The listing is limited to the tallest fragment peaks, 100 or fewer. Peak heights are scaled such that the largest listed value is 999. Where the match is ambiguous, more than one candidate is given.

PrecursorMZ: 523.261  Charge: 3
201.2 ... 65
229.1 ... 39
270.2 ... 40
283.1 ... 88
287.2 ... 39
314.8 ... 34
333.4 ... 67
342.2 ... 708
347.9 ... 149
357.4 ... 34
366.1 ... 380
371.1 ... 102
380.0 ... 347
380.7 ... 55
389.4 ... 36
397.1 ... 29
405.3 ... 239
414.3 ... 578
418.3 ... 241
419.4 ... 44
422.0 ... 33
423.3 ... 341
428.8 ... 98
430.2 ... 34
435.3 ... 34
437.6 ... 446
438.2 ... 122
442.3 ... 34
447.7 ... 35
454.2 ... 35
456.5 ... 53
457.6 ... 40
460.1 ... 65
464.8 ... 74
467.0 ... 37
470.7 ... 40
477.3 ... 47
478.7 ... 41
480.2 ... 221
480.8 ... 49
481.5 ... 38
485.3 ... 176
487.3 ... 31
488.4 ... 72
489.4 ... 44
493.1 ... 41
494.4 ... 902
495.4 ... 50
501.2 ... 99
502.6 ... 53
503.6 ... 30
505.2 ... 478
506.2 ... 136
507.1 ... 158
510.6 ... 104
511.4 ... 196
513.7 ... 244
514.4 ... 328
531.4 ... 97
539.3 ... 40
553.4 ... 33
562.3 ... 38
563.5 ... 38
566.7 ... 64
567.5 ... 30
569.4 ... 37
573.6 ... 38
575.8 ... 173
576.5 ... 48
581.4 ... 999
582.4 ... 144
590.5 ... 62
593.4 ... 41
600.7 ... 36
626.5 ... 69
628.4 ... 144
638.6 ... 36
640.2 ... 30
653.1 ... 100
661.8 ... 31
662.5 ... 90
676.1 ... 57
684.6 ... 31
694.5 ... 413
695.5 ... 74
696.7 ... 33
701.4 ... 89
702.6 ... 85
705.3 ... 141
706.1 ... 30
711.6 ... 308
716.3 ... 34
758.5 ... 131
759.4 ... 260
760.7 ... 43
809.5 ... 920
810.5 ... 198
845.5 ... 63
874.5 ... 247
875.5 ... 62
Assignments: {"581.4": "y5+", "809.5": "y7+", "494.4": "b9++", "437.6": "b8++", "694.5": "y6+", "380.0": "b7++", "711.6": "b13++", "759.4": "b7+", "874.5": "b8+", "418.3": "y4+", "405.3": "y7++", "810.5": "y7+ M+1", "485.3": "b9-H2O++", "575.8": "b10++", "347.9": "y6++", "582.4": "y5+ M+1", "628.4": "b6+", "705.3": "y12++", "653.1": "b12-H2O++", "428.8": "b8-H2O++", "531.4": "b5+", "695.5": "y6+ M+1", "875.5": "b8+ M+1", "419.4": "y4+ M+1", "270.2": "b3-NH3+", "287.2": "b3+"}
Likeliest peptide: GTKEDPMDIYTAVK (almost certain)
Elemental formula: C68H110N16O24S; Bonds covered: 9 of 13; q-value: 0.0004; Taxon: Butyrivibrio fibrisolvens; Residues whose order the peaks leave open: G1-T2, E4-D5, T11-V13

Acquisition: Enzyme: trypsin. For these spectra the fragmentation method was CID. The fragment scans are low resolution (about ±0.5 m/z).